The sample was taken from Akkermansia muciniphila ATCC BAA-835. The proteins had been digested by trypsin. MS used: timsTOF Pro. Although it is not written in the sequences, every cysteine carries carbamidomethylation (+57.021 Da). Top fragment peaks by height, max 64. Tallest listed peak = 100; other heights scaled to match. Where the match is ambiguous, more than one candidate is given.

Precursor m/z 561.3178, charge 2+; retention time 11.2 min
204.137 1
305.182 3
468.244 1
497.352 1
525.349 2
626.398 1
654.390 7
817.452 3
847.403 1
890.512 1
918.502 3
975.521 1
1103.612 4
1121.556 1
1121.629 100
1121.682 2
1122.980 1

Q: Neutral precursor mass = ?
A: Multiplying (m/z − 1.00728) by 2 gives a neutral mass of 1120.621 Da.

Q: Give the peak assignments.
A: 204.137 y2 | 305.182 y3 | 468.244 y4 | 525.349 b5 | 654.390 b6 | 817.452 b7 | 918.502 b8 | 975.521 b9 | 497.352 a5 | 626.398 a6 | 890.512 a8 | 1121.629 prec

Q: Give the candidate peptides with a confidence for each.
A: RLAAIEYTGK
Confidence: secure

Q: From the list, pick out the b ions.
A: b5, b6, b7, b8 and b9.

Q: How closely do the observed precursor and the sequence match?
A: -2.7 ppm, based on a calculated m/z of 561.3193.